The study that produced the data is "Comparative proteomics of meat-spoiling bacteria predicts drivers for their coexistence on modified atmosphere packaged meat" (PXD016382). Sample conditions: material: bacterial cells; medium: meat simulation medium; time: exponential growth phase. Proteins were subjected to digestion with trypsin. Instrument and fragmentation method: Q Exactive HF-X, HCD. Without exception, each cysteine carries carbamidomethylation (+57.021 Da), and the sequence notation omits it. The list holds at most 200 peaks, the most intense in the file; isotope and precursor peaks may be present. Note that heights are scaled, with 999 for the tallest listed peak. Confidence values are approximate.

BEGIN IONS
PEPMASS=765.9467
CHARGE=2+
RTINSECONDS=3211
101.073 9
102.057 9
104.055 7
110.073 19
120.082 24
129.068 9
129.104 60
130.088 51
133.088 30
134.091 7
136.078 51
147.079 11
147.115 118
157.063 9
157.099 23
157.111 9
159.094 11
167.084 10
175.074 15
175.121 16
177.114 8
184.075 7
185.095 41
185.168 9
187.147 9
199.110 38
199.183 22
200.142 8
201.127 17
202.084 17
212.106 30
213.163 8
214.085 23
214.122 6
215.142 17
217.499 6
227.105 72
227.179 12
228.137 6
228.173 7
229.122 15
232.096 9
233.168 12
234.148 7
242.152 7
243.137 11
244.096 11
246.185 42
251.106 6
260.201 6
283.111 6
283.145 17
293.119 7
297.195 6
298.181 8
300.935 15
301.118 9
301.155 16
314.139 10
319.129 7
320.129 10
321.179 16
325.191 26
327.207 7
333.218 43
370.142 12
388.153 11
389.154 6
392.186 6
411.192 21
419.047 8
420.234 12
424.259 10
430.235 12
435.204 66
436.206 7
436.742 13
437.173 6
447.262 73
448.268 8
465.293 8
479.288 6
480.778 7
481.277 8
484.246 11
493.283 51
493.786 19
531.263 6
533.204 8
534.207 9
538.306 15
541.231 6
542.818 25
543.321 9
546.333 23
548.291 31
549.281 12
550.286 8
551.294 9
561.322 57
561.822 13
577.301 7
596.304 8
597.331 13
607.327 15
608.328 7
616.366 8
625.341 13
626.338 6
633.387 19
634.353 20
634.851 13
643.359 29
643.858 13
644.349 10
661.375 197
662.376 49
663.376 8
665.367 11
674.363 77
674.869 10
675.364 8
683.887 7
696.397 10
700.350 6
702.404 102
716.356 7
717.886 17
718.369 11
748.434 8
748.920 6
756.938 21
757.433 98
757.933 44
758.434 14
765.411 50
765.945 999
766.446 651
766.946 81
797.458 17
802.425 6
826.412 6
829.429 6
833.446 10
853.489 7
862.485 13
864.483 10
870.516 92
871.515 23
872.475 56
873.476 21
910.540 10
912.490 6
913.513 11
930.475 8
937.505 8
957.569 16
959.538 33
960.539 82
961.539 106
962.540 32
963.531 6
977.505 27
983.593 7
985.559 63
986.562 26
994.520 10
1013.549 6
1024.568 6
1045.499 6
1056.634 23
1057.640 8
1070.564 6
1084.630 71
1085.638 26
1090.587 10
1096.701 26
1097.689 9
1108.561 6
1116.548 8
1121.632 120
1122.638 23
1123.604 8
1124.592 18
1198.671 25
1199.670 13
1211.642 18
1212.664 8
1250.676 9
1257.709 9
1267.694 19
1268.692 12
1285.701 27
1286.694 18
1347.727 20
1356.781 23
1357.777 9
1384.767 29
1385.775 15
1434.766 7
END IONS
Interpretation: RYDLIPNLVNSVK
Estimated confidence: 0.99
Also possible: none
PTMs: none; Molecular formula: C69H115N19O20; Calculated monoisotopic mass: 1529.8566 Da; Explained intensity: 66%; Bonds covered: 9 of 12; Residues whose order the peaks leave open: R1-D3, P6-N7
Assignments: 129.104 y_1-H2O; 130.088 y_1-NH3; 136.078 immonium Y; 147.115 y_1; 184.075 int(NS-H2O); 185.168 int(LV-CO); 199.183 int(LI-CO); 200.142 int(NL-CO); 201.127 int(DL-CO); 202.084 int(NS); 212.106 int(PN); 213.163 int(LV); 214.122 int(VN); 227.179 int(LI); 228.137 int(NL); 228.173 y_2-H2O; 229.122 int(DL); 246.185 y_2; 283.145 int(VNS-H2O); 301.155 int(VNS); 325.191 int(IPN); 327.207 int(NLV); 333.218 y_3; 392.186 int(YDL); 424.259 int(PNLV); 430.235 y_4-NH3; 435.204 b_3; 436.206 b_3+i; 436.742 b_7²⁺; 447.262 y_4; 448.268 y_4+i; 493.283 b_8²⁺; 493.786 b_8²⁺+i; 531.263 b_4-NH3; 538.306 int(PNLVN); 542.818 b_9²⁺; 543.321 b_9²⁺+i; 546.333 y_5; 548.291 b_4; 625.341 int(PNLVNS); 634.353 b_11-H2O²⁺; 634.851 b_11-H2O²⁺+i; 643.359 b_11²⁺; 643.858 b_11²⁺+i; 644.349 b_5-NH3; 661.375 b_5; 662.376 b_5+i; 663.376 b_5+2i; 683.887 b_12-H2O²⁺; 756.938 precursor-H2O²⁺; 757.433 precursor-NH3²⁺; 757.933 precursor-NH3²⁺+i; 758.434 precursor-NH3²⁺+2i; 765.945 precursor²⁺; 766.446 precursor²⁺+i; 766.946 precursor²⁺+2i; 853.489 y_8-NH3; 870.516 y_8; 871.515 y_8+i; 872.475 b_7; 873.476 b_7+i; 957.569 a_8; 983.593 y_9; 985.559 b_8; 986.562 b_8+i; 1056.634 a_9; 1057.640 a_9+i; 1084.630 b_9; 1085.638 b_9+i; 1198.671 b_10; 1199.670 b_10+i; 1257.709 a_11; 1267.694 b_11-H2O; 1268.692 b_11-H2O+i; 1285.701 b_11; 1286.694 b_11+i; 1356.781 y_12-H2O; 1357.777 y_12-H2O+i; 1384.767 b_12; 1385.775 b_12+i